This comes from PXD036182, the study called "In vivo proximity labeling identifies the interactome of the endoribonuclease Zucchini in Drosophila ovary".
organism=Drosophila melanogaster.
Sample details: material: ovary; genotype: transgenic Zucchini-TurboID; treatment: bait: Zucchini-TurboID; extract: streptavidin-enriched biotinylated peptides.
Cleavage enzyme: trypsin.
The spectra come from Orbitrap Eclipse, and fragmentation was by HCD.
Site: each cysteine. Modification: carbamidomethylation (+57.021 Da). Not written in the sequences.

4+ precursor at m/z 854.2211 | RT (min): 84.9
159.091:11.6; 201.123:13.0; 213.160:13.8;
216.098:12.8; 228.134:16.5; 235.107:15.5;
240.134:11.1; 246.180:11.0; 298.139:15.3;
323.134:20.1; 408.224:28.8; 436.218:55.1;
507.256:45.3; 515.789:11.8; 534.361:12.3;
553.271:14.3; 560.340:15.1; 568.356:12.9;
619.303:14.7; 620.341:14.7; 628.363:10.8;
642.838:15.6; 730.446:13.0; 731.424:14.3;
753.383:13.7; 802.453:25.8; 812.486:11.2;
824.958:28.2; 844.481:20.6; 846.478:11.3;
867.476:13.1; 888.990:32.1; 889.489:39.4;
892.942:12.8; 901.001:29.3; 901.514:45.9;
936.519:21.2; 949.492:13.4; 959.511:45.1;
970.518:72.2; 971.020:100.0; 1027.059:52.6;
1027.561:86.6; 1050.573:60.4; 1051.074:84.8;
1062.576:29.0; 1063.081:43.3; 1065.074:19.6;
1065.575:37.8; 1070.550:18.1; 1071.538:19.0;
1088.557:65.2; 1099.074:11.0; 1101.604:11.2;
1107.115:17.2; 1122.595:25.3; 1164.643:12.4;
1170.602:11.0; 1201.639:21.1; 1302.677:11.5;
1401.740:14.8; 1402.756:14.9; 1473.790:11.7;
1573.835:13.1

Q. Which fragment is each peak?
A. y2 +VK = 246.180; y5 +TNV = 560.340; y7 +GL = 730.446; y8 +N = 844.481; y9 +D = 959.511; y10 +E = 1088.557; y11 +I = 1201.639; b6 = 568.356; b7 +Y = 731.424; b8 +A = 802.453; b9 +V = 901.514; b10 2+ +E = 515.789; b11 +A = 1101.604; b13 +SN = 1302.677; b14 +V = 1401.740; b16 +AT = 1573.835; b18 2+ +KV = 901.001; b19 2+ +A = 936.519; b21 2+ +LD = 1050.573; b22 2+ +L = 1107.115; y10-H2O = 1070.550; y10-NH3 = 1071.538; b13-H2O 2+ = 642.838; b21 2+ isotope = 1051.074

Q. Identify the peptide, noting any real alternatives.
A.
1. AGARLVYAVEASNVATKVALDLIEDNGLTNVVK (prob. 99%)

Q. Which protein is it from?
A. type I protein arginine methyltransferase (Art8, Q8SX32), residues 61 to 93.

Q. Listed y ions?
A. y2, y5, y7, y8, y9, y10 and y11.

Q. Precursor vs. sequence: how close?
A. Taking 854.2214 as the calculated m/z, the error equals -0.4 ppm.

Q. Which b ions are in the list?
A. b6, b7, b8, b9, b10, b11, b13, b14, b16, b18, b19, b21 and b22.